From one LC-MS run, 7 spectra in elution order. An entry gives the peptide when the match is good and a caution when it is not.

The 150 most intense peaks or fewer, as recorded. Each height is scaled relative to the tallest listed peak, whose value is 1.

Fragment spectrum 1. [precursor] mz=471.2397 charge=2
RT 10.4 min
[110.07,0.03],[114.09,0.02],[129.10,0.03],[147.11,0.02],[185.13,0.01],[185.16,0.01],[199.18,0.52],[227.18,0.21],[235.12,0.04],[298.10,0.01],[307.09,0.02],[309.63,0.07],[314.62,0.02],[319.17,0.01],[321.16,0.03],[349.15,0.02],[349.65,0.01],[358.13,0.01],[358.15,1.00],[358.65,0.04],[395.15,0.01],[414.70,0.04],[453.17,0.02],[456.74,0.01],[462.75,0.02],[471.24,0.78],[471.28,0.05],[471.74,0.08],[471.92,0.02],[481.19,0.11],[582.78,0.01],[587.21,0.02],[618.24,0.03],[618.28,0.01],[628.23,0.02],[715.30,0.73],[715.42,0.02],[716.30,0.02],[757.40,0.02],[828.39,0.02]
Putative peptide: IIPHC(+57.02)C(+71.04)K (0.90)
PTMs: carbamidomethylation on C5 and propionamide on C6
Molecular formula: C40H68N12O10S2
Monoisotopic mass: 940.4623 Da
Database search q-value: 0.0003
Order not fixed by the main ion series: none
Fragment matches:
110.07,Imm-H
129.10,y1-H2O
147.11,y1
199.18,a2
227.18,b2
235.12,int PH
298.10,int HC(+57.02)
309.63,y4²⁺
321.16,y2
358.15,y5²⁺
358.65,y5²⁺ isotope
414.70,y6²⁺
471.24,precursor²⁺
471.74,precursor²⁺ isotope
481.19,y3
618.24,y4
715.30,y5
716.30,y5 isotope
828.39,y6

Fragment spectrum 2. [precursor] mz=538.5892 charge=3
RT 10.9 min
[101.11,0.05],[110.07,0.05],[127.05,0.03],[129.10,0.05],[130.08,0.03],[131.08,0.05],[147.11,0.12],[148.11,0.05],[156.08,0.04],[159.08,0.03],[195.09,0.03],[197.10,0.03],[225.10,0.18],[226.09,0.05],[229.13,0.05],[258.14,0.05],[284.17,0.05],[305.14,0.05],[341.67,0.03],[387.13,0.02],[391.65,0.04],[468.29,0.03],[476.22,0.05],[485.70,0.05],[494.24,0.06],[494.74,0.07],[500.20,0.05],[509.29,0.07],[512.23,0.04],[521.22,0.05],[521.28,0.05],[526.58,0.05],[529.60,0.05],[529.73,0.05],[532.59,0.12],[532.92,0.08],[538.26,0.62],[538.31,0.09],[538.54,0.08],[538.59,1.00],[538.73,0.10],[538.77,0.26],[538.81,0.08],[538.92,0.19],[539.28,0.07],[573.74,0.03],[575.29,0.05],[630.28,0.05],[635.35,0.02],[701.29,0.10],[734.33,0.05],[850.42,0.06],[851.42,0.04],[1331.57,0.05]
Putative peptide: TGE(+14.02)ERHDC(+57.02)FLAHK (0.25); else TGEER(+14.02)HDC(+57.02)FLAHK (0.20); else TGEERHD(+14.02)C(+57.02)FLAHK (0.20); else TGEE(+14.02)RHDC(+57.02)FLAHK (0.20)
These differ only in where the modification sits.
Fragment matches for the first candidate:
101.11,Imm-K
110.07,Imm-H
130.08,y1-NH3
147.11,y1
159.08,b2
284.17,y2
468.29,y4
500.20,b8²⁺
532.59,precursor-H2O³⁺
532.92,precursor-H2O³⁺ isotope
538.59,precursor³⁺
573.74,b9²⁺
630.28,b10²⁺
734.33,b12²⁺

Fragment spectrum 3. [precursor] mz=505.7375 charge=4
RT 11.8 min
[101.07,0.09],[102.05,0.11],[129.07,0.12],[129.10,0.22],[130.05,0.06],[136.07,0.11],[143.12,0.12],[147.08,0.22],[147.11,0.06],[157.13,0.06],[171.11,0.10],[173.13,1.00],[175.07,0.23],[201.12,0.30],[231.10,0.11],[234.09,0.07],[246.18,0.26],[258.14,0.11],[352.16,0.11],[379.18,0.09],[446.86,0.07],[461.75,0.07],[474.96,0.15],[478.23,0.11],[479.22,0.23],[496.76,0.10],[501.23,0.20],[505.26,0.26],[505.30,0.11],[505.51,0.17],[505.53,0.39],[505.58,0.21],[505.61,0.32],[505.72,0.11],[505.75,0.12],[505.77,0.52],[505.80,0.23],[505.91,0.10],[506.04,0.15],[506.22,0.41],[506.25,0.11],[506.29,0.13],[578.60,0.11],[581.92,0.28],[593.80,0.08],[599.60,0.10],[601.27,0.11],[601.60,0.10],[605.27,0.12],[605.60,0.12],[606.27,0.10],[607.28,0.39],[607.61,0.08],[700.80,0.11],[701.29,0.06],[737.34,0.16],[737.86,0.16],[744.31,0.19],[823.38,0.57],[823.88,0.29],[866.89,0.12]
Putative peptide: no confident match

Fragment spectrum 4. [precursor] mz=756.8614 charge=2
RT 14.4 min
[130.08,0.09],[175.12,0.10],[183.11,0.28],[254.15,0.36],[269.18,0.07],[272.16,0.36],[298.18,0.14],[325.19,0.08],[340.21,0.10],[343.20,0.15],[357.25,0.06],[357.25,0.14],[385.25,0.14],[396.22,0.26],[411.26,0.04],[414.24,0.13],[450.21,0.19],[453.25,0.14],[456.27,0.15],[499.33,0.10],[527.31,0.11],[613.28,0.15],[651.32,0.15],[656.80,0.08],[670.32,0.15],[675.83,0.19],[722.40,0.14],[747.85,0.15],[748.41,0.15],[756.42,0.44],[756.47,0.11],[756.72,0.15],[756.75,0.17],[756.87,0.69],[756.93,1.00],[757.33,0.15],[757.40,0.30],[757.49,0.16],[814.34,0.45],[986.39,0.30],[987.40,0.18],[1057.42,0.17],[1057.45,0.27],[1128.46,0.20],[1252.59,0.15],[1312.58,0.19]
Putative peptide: LSALAAGDGSGYTC(+71.04)R (0.70); else anything else (0.30)
Fragment matches:
175.12,y1
183.11,b2-H2O
254.15,b3-H2O
272.16,b3
343.20,int SALA
357.25,a4
385.25,b4
450.21,y3
456.27,b5
527.31,b6
613.28,y4
656.80,y13²⁺
747.85,precursor-H2O²⁺
814.34,y7
986.39,y9
987.40,y9 isotope
1057.45,y10
1128.46,y11
1312.58,y13

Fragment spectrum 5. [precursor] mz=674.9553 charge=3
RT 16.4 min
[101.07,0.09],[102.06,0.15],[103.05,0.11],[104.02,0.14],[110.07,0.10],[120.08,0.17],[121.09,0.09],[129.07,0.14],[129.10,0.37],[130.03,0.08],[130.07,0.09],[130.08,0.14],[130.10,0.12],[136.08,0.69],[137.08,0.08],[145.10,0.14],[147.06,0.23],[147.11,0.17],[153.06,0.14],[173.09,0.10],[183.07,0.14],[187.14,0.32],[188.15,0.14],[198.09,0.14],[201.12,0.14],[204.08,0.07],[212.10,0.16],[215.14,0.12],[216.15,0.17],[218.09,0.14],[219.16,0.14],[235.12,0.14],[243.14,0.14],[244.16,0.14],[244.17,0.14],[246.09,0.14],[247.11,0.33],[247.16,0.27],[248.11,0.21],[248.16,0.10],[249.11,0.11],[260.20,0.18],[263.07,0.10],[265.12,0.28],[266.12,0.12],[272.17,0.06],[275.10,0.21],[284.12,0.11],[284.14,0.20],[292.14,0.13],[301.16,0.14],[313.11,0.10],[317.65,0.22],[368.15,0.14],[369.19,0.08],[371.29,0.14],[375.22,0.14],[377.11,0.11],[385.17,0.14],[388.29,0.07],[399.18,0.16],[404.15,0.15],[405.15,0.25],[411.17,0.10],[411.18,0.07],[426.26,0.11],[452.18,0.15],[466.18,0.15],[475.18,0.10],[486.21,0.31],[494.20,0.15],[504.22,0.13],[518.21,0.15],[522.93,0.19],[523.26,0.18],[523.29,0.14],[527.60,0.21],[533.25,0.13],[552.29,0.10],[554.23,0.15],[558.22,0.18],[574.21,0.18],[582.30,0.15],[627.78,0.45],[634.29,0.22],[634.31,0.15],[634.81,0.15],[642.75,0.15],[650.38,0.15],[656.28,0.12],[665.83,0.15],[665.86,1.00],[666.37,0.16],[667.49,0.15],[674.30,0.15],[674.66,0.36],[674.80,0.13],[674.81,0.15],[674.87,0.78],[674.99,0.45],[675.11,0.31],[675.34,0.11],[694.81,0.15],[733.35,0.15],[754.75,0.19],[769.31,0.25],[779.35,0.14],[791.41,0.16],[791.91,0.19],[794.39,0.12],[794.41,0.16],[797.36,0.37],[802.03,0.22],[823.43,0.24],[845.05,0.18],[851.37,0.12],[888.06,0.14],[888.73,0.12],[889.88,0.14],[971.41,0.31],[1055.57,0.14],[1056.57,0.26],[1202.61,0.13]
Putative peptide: NPDGDVNGPWC(+71.04)YTM(+15.99)NPR (0.40); else anything else (0.60)
Fragment matches:
136.08,Imm-Y
137.08,Imm-Y isotope
212.10,b2
272.17,y2
317.65,y5²⁺
369.19,y3-NH3
399.18,y6²⁺
486.21,y7²⁺
533.25,y4
627.78,y9²⁺
634.29,y5
656.28,y10²⁺
769.31,b8
779.35,y6-H2O
797.36,y6
971.41,y7

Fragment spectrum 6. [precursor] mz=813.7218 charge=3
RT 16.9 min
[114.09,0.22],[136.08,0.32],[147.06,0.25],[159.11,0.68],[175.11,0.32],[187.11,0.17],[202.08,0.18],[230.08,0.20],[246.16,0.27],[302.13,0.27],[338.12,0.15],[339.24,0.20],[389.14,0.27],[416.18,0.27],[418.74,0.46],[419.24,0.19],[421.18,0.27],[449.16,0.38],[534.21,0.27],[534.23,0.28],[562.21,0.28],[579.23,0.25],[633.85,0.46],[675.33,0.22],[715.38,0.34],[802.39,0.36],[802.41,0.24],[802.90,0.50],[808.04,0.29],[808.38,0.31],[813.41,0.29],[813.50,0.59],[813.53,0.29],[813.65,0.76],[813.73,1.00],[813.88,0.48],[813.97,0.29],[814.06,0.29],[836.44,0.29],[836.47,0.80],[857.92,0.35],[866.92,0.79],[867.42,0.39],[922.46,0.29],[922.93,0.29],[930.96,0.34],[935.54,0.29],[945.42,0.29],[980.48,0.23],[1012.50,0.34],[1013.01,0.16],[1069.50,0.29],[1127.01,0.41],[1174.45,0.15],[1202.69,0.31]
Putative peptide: SVDNYQE(+14.02)C(+57.02)YLAM(+15.99)VPSHAVVAR (0.85); else anything else (0.15)
PTMs: methylation on E7, carbamidomethylation on C8 and oxidation on M12
Molecular formula: C105H163N29O34S2
Monoisotopic mass: 2438.1359 Da
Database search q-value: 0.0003
Order not fixed by the main ion series: S1-V2, E7-C8, L10-M12, P14-V19
Fragment matches:
136.08,Imm-Y
159.11,a2
175.11,y1
187.11,b2
202.08,int DN-CO
230.08,int DN
246.16,y2
302.13,b3
416.18,b4
418.74,y8²⁺
419.24,y8²⁺ isotope
562.21,b5-NH3
579.23,b5
633.85,y12²⁺
715.38,y13²⁺
808.04,precursor-NH3³⁺
808.38,precursor-NH3³⁺ isotope
836.47,y8
857.92,y15-H2O²⁺
866.92,y15²⁺
867.42,y15²⁺ isotope
922.46,y16-NH3²⁺
930.96,y16²⁺
935.54,y9
980.48,y17-CH4SO²⁺
1012.50,y17²⁺
1069.50,y18²⁺
1127.01,y19²⁺
1202.69,y12-CH4SO

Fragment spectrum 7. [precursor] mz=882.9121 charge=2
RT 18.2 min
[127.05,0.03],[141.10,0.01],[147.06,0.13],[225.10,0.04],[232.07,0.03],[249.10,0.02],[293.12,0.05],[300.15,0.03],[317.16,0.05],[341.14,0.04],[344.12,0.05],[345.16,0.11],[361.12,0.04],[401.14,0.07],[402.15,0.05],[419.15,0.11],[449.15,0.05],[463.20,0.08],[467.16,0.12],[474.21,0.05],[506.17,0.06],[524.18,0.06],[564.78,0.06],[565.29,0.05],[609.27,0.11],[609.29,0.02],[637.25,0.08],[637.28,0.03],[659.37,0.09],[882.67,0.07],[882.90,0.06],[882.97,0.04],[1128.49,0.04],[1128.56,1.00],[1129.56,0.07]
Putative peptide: EYC(+71.04)GIPGEADEELLR (0.40); else anything else (0.60)
Fragment matches:
232.07,int C(+71.04)G
293.12,b2
345.16,int C(+71.04)GI
449.15,b3-H2O
467.16,b3
506.17,b4-H2O
524.18,b4
564.78,y10²⁺
609.27,a5
637.25,b5
659.37,y5
882.90,precursor²⁺
1128.56,y10
1129.56,y10 isotope

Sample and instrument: Enzyme used for proteolysis: trypsin. The data were collected using HCD fragmentation.